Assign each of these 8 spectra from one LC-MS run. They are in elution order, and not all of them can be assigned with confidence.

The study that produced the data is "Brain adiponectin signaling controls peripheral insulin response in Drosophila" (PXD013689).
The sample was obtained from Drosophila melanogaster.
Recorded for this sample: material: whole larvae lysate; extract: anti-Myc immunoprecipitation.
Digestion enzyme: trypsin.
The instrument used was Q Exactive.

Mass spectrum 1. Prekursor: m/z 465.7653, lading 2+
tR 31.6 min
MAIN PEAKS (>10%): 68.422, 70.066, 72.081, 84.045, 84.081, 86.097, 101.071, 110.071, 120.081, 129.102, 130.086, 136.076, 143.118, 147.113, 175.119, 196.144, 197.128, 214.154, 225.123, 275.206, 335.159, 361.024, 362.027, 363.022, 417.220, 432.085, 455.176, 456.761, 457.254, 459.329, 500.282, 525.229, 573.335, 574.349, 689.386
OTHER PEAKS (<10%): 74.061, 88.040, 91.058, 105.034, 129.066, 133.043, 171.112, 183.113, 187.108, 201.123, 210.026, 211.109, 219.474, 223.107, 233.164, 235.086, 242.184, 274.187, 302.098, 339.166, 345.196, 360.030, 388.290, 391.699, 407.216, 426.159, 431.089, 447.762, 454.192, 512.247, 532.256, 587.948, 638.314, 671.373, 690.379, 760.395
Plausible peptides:
1. QIDDAIKK 99%
PTMs: none
Precursor mass error: -2.3 ppm
From protein: Myosin heavy chain 95F (jar, Q01989)
Protein positions: 872-879
Species: Drosophila melanogaster
Neutral mass: 929.516 Da
Identified fragments:
84.045	imm Q-NH3
84.081	imm K-NH3
86.097	imm L/I
88.040	imm D
101.071	a1
129.102	y1-H2O
130.086	y1-NH3
147.113	y1
214.154	a2
225.123	b2-NH3
275.206	y2
302.098	internal DDA
339.166	b3-H2O
345.196	y6++
388.290	y3
454.192	b4-H2O
455.176	b4-NH3
456.761	precursor-H2O++
457.254	precursor-NH3++
459.329	y4
525.229	b5-H2O
574.349	y5
638.314	b6-H2O
671.373	y6-H2O
689.386	y6

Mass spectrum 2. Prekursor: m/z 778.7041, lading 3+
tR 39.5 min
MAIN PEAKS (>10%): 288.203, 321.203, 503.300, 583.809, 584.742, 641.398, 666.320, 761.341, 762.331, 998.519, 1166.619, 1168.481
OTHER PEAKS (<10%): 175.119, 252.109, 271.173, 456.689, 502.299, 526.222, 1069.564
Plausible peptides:
1. PEAEQQNDANAPAGAGGDPPKTAK 60%
2. something else 40%
Neutral mass: 2333.090 Da
Identified fragments:
321.203	y6++
583.809	y13++
641.398	y6
998.519	y11
1069.564	y12
1166.619	y13
1168.481	b11

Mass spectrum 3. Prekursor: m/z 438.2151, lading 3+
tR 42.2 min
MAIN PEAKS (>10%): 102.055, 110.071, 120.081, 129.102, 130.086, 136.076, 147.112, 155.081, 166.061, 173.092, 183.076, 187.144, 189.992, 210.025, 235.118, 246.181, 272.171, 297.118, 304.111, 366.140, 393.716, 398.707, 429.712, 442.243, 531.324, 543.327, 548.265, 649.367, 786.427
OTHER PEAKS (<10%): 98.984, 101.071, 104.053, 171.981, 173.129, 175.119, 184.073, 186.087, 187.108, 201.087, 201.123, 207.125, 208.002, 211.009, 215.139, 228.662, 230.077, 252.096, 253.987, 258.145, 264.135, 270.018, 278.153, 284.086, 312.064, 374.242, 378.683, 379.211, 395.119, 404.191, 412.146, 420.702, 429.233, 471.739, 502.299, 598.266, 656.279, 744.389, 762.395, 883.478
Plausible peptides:
1. EANDPHFQQVK 99%
PTMs: none
Precursor mass error: +2.1 ppm
From protein: LD29322p (Dmel\CG8507, Q9VH64)
Protein positions: 35-45
Species: Drosophila melanogaster
Neutral mass: 1311.623 Da
Identified fragments:
101.071	imm Q
102.055	a1
110.071	imm H
120.081	imm F
129.102	y1-H2O
130.086	y1-NH3
147.112	y1
173.092	a2
183.076	b2-H2O
186.087	internal AN
201.087	b2
207.125	internal PH-CO
230.077	internal ND
235.118	internal PH
246.181	y2
297.118	b3-H2O
374.242	y3
393.716	y6++
404.191	internal FQQ
412.146	b4-H2O
442.243	y7++
502.299	y4
548.265	y9-NH3++
649.367	y5
786.427	y6
883.478	y7

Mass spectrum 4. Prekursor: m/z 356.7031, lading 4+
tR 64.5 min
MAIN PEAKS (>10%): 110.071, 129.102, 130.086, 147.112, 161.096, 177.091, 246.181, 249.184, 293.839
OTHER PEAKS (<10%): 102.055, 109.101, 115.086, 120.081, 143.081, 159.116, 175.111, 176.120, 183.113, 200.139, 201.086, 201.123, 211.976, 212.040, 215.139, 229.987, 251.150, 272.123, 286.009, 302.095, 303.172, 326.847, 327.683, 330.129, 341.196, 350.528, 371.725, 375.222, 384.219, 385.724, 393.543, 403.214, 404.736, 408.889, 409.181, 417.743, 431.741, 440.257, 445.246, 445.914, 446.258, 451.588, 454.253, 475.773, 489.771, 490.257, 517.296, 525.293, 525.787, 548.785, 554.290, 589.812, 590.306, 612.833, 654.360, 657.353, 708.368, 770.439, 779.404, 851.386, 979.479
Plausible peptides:
1. AKKAEELHAAEVK 99%
PTMs: none
Precursor mass error: +0.2 ppm
Neutral mass: 1422.783 Da
Identified fragments:
102.055	imm E
110.071	imm H
129.102	y1-H2O
130.086	y1-NH3
147.112	y1
183.113	b2-NH3
200.139	b2
246.181	y2
272.123	internal AAE
303.172	b8+++
326.847	b9+++
327.683	y6++
330.129	internal AEE
350.528	b10+++
375.222	y3
384.219	y7++
385.724	b7++
393.543	b11+++
408.889	y11+++
409.181	internal HAAE
445.246	b8-H2O++
446.258	y4
451.588	y12+++
454.253	b8++
489.771	b9++
517.296	y5
525.293	b10++
548.785	y10++
589.812	b11++
612.833	y11++
654.360	y6
657.353	b6
770.439	b7

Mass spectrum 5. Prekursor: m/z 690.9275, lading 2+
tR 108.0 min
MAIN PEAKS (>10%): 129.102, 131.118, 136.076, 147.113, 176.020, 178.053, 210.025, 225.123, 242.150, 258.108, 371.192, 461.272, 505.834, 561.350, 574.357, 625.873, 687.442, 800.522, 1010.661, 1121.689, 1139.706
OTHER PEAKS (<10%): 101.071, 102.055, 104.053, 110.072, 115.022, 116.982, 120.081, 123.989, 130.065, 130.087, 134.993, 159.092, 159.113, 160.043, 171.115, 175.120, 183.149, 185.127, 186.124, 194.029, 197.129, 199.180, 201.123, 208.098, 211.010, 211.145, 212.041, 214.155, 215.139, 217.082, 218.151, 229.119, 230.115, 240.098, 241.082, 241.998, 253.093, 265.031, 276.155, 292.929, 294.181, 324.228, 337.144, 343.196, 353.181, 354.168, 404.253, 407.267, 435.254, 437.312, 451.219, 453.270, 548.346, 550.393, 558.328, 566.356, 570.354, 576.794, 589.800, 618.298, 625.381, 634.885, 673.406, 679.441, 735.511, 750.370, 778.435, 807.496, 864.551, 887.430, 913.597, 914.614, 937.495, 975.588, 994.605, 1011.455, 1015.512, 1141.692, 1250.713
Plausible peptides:
1. LQEPLLLLGKEK 99%
PTMs: none
Precursor mass error: +1.2 ppm
From protein: Small ribosomal subunit protein uS9 (RpS16, Q9W237)
Protein positions: 53-64
Species: Drosophila melanogaster
Neutral mass: 1379.840 Da
Identified fragments:
101.071	imm Q
102.055	imm E
129.102	y1-H2O
130.087	y1-NH3
147.113	y1
183.149	internal PL-CO
186.124	internal GK
211.145	internal PL
214.155	a2
225.123	b2-NH3
230.115	internal QE-CO
240.098	internal QE-H2O
242.150	b2
258.108	internal QE
276.155	y2
324.228	internal PLL
343.196	a3
353.181	b3-H2O
354.168	b3-NH3
371.192	b3
404.253	y3
437.312	internal PLLL
451.219	b4-NH3
453.270	internal EPLL
461.272	y4
505.834	y9++
550.393	internal PLLLL
561.350	y10-H2O++
570.354	y10++
574.357	y5
625.381	y11-H2O++
625.873	y11-NH3++
687.442	y6
800.522	y7
807.496	b7
1010.661	y9
1121.689	y10-H2O
1139.706	y10

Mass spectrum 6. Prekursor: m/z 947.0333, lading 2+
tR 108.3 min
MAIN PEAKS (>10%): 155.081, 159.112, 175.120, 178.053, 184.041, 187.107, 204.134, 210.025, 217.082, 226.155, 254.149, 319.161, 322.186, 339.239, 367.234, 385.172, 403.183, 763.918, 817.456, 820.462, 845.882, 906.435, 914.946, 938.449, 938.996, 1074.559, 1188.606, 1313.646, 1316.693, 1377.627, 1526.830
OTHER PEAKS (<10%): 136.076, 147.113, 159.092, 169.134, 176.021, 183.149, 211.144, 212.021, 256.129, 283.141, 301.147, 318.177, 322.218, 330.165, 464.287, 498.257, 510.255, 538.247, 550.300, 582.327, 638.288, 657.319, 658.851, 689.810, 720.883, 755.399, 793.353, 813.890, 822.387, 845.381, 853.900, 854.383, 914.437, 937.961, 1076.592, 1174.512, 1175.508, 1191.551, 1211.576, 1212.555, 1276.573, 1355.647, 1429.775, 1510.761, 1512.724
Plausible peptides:
1. GPVLPIKNEQPAVVEFR 99%
PTMs: none
Precursor mass error: +0.0 ppm
From protein: Large ribosomal subunit protein eL13 (RpL13, P41126)
Protein positions: 151-167
Species: Drosophila melanogaster
Neutral mass: 1892.052 Da
Identified fragments:
155.081	b2
175.120	y1
183.149	internal LP-CO
211.144	internal LP
226.155	a3
254.149	b3
322.186	y2
339.239	a4
367.234	b4
464.287	b5
550.300	y4
582.327	internal PIKNE
658.851	y11++
755.399	y13-NH3++
763.918	y13++
817.456	y7
820.462	y14++
1074.559	y9
1188.606	y10
1316.693	y11
1429.775	y12
1526.830	y13

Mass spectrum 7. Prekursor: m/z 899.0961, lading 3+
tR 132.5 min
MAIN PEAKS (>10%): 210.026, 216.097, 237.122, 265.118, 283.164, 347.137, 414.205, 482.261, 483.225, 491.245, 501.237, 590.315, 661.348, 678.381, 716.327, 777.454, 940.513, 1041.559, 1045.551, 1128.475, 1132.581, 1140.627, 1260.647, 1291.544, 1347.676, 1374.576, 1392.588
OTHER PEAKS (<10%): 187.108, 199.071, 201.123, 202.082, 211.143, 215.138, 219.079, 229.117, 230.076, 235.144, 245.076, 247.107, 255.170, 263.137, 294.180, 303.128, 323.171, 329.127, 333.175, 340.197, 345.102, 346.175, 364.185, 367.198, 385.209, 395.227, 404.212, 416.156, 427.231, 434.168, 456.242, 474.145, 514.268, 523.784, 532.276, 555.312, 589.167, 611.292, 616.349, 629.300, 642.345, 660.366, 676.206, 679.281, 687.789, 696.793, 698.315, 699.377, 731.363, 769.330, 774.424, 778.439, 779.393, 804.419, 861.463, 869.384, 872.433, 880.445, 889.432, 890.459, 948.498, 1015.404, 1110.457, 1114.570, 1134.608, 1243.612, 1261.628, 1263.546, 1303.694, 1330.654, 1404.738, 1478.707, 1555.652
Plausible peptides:
1. NDDEDSPNKLYTYVTYVPVSTFK 99%
PTMs: none
Precursor mass error: -1.3 ppm
From protein: Large ribosomal subunit protein eL31 (RpL31, Q9V597)
Protein positions: 90-112
Species: Drosophila melanogaster
Neutral mass: 2694.266 Da
Identified fragments:
187.108	internal VS
201.123	internal VT
202.082	a2
230.076	b2
235.144	internal YV-CO
237.122	internal YT-CO
245.076	internal DE
247.107	internal YT-H2O
263.137	internal YV
265.118	internal YT
294.180	y2
340.197	internal PNK
345.102	b3
346.175	internal TYV-H2O
364.185	internal TYV
385.209	internal PVST
395.227	y3
427.231	internal SPNK
474.145	b4
482.261	y4
532.276	internal PVSTF
589.167	b5
616.349	internal PNKLY
660.366	y6-H2O
661.348	y6-NH3
676.206	b6
678.381	y6
687.789	b12-H2O++
696.793	b12++
769.330	b13-H2O++
777.454	y7
869.384	b15-H2O++
940.513	y8
1015.404	b9
1041.559	y9
1045.551	y18-NH3++
1110.457	b10-H2O
1128.475	b10
1140.627	y10
1263.546	a11
1291.544	b11
1303.694	y11
1374.576	b12-H2O
1392.588	b12
1404.738	y12
1555.652	b13

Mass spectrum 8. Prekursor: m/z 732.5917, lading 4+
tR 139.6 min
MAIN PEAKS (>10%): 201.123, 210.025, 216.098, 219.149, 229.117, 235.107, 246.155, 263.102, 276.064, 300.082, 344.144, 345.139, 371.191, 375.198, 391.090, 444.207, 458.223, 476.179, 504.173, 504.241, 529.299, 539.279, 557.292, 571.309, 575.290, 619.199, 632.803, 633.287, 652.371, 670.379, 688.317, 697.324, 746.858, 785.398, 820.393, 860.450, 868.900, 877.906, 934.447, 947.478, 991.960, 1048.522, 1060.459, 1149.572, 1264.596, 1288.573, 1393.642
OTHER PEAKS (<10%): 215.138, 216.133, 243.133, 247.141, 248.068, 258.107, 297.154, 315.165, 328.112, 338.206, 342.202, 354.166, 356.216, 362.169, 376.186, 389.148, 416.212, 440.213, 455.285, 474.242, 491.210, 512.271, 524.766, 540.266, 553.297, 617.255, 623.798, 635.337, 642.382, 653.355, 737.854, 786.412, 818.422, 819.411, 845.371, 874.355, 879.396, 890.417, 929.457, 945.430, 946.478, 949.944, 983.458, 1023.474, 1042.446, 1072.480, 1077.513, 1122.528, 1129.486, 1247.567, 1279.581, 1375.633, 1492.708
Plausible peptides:
1. VSQELIDC(cam)DIDFVEDTTSKVEEEAR 99%
PTMs: carbamidomethylation on C8
Precursor mass error: -0.4 ppm
From protein: IP13321p (Dmel\CG15784, Q9W4C1)
Protein positions: 20-44
Species: Drosophila melanogaster
Neutral mass: 2926.338 Da
Identified fragments:
201.123	internal ID-CO
215.138	internal EL-CO
216.098	internal SQ
216.133	internal SK
229.117	internal ID
235.107	internal DF-CO
243.133	internal EL
246.155	y2
248.068	internal DC(cam)-CO
258.107	internal QE
263.102	internal DF
276.064	internal DC(cam)
297.154	b3-H2O
315.165	b3
338.206	internal ELI-H2O
342.202	internal LID
344.144	internal DID
345.139	internal SQE
356.216	internal ELI
362.169	internal DFV
371.191	internal QEL
375.198	y3
376.186	internal IDF
389.148	internal IDC(cam)
391.090	internal DC(cam)D
416.212	a4
444.207	b4
458.223	internal SQEL
474.242	y8++
491.210	internal DIDF
504.173	internal IDC(cam)D
504.241	y4
524.766	y9++
529.299	a5
539.279	b5-H2O
540.266	b5-NH3
557.292	b5
575.290	y10++
623.798	y11-H2O++
632.803	y11++
633.287	y5
642.382	a6
652.371	b6-H2O
653.355	b6-NH3
670.379	b6
688.317	y12-H2O++
697.324	y12++
737.854	y13-H2O++
746.858	y13++
785.398	b7
820.393	y14++
860.450	y7
868.900	y15-H2O++
877.906	y15++
934.447	y16++
945.430	b8
947.478	y8
991.960	y17++
1042.446	b9-H2O
1048.522	y9
1060.459	b9
1129.486	y19++
1149.572	y10
1247.567	y11-NH3
1264.596	y11
1288.573	b11
1375.633	y12-H2O
1393.642	y12
1492.708	y13